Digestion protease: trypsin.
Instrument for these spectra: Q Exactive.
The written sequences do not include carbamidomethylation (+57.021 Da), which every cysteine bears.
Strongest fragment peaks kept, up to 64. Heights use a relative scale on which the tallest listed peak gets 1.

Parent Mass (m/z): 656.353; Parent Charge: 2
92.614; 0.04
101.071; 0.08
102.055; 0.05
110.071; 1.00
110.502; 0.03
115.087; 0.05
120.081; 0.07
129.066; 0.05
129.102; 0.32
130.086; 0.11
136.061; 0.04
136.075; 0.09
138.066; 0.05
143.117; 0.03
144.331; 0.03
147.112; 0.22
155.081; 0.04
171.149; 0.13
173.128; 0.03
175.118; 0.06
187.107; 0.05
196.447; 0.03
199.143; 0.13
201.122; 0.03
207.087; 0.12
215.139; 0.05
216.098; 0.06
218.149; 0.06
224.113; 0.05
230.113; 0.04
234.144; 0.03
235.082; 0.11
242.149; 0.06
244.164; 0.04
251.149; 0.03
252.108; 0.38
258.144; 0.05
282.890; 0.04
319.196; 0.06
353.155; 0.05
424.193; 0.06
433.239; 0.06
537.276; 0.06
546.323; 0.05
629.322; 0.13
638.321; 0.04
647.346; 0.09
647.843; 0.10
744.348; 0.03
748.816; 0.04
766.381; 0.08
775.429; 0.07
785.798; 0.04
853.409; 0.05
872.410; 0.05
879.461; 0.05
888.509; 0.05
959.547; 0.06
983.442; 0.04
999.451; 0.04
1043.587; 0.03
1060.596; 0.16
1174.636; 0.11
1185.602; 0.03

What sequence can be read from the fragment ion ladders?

The precursor has m/z 656.353 and charge 2+, which gives a neutral mass of 1310.691 Da.

y series, C-terminal end first, starting from the mass of water plus a proton (19.018):
y1 147.112: +128.094 = K
y2 218.149: +71.037 = A
y3 319.196: +101.047 = T
y4 433.239: +114.043 = N
y5 546.323: +113.084 = L/I
y7 775.429: +229.106 = a mass that would fit Q + T
y8 888.509: +113.080 = L/I
y9 959.547: +71.038 = A
y10 1060.596: +101.049 = T
y11 1174.636: +114.040 = N
Step from the final y ion to the whole peptide (MH+): 137.06 = H

The b series is read from the N-terminus and starts from a proton (1.007):
b2 252.108: +251.101 = a mass that would fit H + N
b3 353.155: +101.047 = T
b4 424.193: +71.038 = A
b5 537.276: +113.083 = L/I
b6 638.321: +101.045 = T
b7 766.381: +128.060 = Q
b8 879.461: +113.080 = L/I

The peptide in the match is HNTALTQLNTAK, at 1310.694 Da by calculation. Caveat: nothing in these steps tells L from I.

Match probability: 0.99
Annotation:
| m/z | ion |
|---|---|
| 101.07 | immonium Q |
| 110.07 | immonium H |
| 129.10 | y1-H2O |
| 130.09 | y1-NH3 |
| 147.11 | y1 |
| 201.12 | y2-NH3 |
| 215.14 | int. LT |
| 216.10 | int. NT |
| 218.15 | y2 |
| 224.11 | a2 |
| 230.11 | int. TQ |
| 235.08 | b2-NH3 |
| 242.15 | int. QL |
| 252.11 | b2 |
| 319.20 | y3 |
| 353.16 | b3 |
| 424.19 | b4 |
| 433.24 | y4 |
| 537.28 | b5 |
| 546.32 | y5 |
| 638.32 | b6 |
| 647.35 | p-H2O²⁺ |
| 647.84 | p-NH3²⁺ |
| 766.38 | b7 |
| 775.43 | y7 |
| 879.46 | b8 |
| 888.51 | y8 |
| 959.55 | y9 |
| 1060.60 | y10 |
| 1174.64 | y11 |